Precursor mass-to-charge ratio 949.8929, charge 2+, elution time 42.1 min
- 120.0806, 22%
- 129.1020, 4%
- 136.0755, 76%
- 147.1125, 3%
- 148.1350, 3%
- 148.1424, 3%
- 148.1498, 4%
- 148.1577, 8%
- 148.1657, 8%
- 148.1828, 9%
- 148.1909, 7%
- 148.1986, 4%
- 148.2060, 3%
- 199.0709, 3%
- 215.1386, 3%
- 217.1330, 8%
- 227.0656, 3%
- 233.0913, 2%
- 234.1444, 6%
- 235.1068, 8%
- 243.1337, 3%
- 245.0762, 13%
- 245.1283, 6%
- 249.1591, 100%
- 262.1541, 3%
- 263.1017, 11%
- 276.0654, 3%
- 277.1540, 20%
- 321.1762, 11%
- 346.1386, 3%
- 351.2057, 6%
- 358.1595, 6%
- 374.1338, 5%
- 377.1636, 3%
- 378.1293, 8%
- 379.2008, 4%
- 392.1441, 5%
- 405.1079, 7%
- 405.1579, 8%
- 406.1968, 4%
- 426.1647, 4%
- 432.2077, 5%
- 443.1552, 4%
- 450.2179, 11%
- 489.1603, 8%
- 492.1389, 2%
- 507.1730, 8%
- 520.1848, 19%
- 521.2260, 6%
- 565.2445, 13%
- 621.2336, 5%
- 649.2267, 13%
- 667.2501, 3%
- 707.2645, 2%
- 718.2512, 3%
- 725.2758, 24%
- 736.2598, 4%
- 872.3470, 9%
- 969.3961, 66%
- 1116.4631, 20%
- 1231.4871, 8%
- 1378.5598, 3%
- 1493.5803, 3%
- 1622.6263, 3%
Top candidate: YIEDFDFPFC(+57.02)DESSK
P(correct): 99%
Chemical formula: C86H115N17O30S | Precursor mass error: -0.2 ppm | Cleavages seen: 13 of 14 | Observed mass: 1897.771 Da | Order taken from the database: Y1-I2
Fragment annotation:
ion	m/z
Imm-F	120.08
y1-H2O	129.10
Imm-Y	136.08
y1	147.11
int IE-CO	215.14
int FP-CO	217.13
int ED-H2O	227.07
y2	234.14
int DF-CO	235.11
int IE	243.13
int ED	245.08
int FP	245.13
a2	249.16
int DF	263.10
int C(+57.02)D	276.07
b2	277.15
y3	321.18
int IED	358.16
int EDF-H2O	374.13
int DFD	378.13
int EDF	392.14
int C(+57.02)DE	405.11
int PFC(+57.02)	405.16
b3	406.20
y4-H2O	432.21
y4	450.22
int C(+57.02)DES	492.14
int EDFD	507.17
int PFC(+57.02)D	520.18
b4	521.23
y5	565.24
int PFC(+57.02)DE	649.23
y6-H2O	707.26
y6	725.28
int PFC(+57.02)DES	736.26
y7	872.35
y8	969.40
y9	1116.46
y10	1231.49
y11	1378.56
y12	1493.58
y13	1622.63

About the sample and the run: Protease for the digest: trypsin. Analysis was carried out on Orbitrap Fusion.